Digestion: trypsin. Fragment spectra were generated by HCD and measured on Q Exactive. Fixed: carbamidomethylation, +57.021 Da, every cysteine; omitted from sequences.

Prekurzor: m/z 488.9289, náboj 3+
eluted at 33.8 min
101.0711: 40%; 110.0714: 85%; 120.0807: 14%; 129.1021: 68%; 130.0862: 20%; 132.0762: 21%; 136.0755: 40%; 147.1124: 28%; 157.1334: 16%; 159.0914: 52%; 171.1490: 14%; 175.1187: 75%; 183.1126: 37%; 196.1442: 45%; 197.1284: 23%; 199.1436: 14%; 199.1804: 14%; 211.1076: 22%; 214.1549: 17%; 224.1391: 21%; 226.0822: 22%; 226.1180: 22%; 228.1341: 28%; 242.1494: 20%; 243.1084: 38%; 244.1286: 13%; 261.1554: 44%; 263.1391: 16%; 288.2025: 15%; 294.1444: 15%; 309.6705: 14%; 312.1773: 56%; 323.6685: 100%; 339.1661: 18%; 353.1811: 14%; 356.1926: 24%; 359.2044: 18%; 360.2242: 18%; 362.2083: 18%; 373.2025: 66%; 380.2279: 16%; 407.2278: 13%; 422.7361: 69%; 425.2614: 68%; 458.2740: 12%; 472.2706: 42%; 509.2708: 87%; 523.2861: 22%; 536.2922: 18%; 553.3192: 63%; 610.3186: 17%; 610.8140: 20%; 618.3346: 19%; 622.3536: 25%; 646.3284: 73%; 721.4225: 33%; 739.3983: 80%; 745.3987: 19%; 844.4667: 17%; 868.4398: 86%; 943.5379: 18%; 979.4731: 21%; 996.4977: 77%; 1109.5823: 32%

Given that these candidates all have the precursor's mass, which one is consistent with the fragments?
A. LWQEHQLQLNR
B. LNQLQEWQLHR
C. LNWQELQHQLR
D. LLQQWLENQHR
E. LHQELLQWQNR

Selected: B, LNQLQEWQLHR. Matched b and y fragment ions: 1 for A, 10 for B, 4 for C, 2 for D and 1 for E.

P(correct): 99%
Labelled peaks:
101.07	immonium Q
110.07	immonium H
159.09	immonium W
175.12	y1
211.11	b2-NH3
228.13	b2
312.18	y2
339.17	b3-NH3
356.19	b3
425.26	y3
536.29	y4-NH3
553.32	y4
610.32	y9-H2O²⁺
610.81	y9-NH3²⁺
739.40	y5
868.44	y6
979.47	y7-NH3
996.50	y7
1109.58	y8